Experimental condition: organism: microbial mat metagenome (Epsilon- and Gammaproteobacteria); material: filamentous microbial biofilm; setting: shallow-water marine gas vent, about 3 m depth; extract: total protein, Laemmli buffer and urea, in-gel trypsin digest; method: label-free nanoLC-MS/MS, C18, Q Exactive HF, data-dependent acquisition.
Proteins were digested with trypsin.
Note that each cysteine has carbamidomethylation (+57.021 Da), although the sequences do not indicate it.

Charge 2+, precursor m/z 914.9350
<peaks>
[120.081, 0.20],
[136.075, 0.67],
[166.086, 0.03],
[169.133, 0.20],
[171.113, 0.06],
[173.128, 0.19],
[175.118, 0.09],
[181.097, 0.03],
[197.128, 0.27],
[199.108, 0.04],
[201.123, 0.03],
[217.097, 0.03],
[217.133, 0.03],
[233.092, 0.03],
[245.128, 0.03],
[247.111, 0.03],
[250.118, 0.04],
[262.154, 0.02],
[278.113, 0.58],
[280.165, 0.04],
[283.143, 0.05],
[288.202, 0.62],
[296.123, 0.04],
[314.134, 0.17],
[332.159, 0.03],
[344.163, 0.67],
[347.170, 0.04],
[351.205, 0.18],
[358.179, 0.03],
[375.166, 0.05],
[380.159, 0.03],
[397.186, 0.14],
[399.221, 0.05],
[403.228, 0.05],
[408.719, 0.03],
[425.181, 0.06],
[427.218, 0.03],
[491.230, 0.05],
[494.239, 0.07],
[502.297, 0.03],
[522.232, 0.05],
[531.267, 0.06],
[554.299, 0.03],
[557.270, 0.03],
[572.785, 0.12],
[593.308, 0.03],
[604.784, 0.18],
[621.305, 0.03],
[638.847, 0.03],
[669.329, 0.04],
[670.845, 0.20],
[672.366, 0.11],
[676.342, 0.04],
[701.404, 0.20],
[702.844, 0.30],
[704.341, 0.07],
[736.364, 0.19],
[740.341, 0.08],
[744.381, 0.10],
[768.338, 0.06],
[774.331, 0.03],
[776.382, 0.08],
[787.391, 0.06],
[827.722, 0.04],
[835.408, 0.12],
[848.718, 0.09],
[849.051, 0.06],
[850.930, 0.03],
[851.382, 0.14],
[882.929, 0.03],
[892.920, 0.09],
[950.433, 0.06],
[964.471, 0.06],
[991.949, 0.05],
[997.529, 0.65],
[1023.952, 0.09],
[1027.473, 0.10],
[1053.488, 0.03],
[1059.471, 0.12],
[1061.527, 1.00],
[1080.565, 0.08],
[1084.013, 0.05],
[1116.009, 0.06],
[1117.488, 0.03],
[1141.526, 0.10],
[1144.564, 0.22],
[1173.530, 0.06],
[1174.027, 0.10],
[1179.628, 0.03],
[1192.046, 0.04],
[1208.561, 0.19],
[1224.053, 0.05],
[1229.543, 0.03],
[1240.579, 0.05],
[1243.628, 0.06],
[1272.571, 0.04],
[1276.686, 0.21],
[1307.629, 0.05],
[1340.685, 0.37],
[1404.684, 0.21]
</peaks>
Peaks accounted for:
  120.081 F immonium
  136.075 Y immonium
  169.133 PV-28 internal
  175.118 y1
  197.128 PV internal
  217.133 FP-28 internal
  245.128 FP internal
  247.111 VM(+15.99) internal
  250.118 a3
  278.113 b3
  288.202 y2
  344.163 PVM(+15.99) internal
  358.179 M(+15.99)PI internal
  397.186 a4
  403.228 y3
  425.181 b4
  491.230 FPVM(+15.99) internal
  494.239 a5
  502.297 y4
  522.232 b5
  531.267 y9^2+
  554.299 PVM(+15.99)PI internal
  572.785 y10-64^2+
  593.308 a6
  604.784 y10^2+
  621.305 b6
  669.329 PVM(+15.99)PID internal
  670.845 y12-64^2+
  672.366 y6-64
  702.844 y12^2+
  704.341 b7-64
  736.364 y6
  740.341 a7
  744.381 y13-64^2+
  768.338 b7
  776.382 y13^2+
  787.391 y7-64
  882.929 prec-64^2+
  964.471 y8
  997.529 y9-64
  1061.527 y9
  1144.564 y10-64
  1208.561 y10
  1243.628 y11-64
  1307.629 y11
  1340.685 y12-64
  1404.684 y12
Sequence: GGYFPVM(+15.99)PIDSM(+15.99)VDLR
Confidence: 99%
Chemical formula: C81H125N19O25S2
Theoretical neutral mass: 1827.8535 Da
Mass error: +1.0 ppm
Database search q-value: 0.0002
Neutral mass: 1827.855 Da
Residues whose order the peaks leave open: G1-Y3, I9-D10, S11-M12